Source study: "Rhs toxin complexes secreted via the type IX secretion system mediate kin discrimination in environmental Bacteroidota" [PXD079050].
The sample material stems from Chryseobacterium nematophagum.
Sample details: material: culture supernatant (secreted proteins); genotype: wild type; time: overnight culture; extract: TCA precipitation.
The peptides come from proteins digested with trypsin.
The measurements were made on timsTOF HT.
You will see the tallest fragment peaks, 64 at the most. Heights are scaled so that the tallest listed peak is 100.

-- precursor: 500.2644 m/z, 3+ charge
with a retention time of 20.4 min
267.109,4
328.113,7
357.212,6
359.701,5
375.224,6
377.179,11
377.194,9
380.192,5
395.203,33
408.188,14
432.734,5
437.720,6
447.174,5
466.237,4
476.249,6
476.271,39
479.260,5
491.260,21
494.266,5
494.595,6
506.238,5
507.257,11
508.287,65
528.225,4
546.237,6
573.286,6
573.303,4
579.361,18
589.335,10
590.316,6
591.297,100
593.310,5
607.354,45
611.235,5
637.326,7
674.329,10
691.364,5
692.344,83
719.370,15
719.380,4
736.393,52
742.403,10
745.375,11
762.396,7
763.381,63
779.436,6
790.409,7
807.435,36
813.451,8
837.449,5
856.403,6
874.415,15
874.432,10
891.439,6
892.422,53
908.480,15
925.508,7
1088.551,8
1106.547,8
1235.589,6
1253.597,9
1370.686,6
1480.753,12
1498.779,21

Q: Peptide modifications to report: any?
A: Yes, as follows: deamidation on N9.

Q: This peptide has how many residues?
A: Peptide length = 13 residues.

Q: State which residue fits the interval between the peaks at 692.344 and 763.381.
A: Spacing 71.037 -> alanine (A), residue mass 71.037.

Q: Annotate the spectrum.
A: 375.224 [y3 +EVK] | 476.271 [y4 +T] | 591.297 [y5 +N[+0.9840]] | 692.344 [y6 +T] | 763.381 [y7 +A] | 892.422 [y8 +E] | 1370.686 [y12] | 395.203 [b3 +KEH] | 508.287 [b4 +L] | 607.354 [b5 +V] | 736.393 [b6 +E] | 807.435 [b7 +A] | 908.480 [b8 +T] | 1253.597 [b11 +N[+0.9840]TE] | 357.212 [y3-H2O] | 573.286 [y5-H2O] | 674.329 [y6-H2O] | 745.375 [y7-H2O] | 874.415 [y8-H2O] | 377.194 [b3-H2O] | 491.260 [b4-NH3] | 719.370 [b6-NH3] | 359.701 [b6-H2O 2+] | 790.409 [b7-NH3] | 1106.547 [b10-H2O] | 1235.589 [b11-H2O] | 579.361 [a5] | 779.436 [a7] | 1498.779 [precursor] | 267.109 [internal-EH] | 380.192 [internal-EHL] | 447.174 [internal-TN[+0.9840]TE] | 479.260 [internal-EHLV]

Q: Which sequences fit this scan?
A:
- KEHLVEATN[+0.9840]TEVK: almost certain

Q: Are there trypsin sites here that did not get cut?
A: Yes, 1: after K1.

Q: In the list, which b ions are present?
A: b3, b4, b5, b6, b7, b8 and b11.

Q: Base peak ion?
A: The ion y5 accounts for m/z 591.297: the last 5 residues (NTEVK), charge 1+.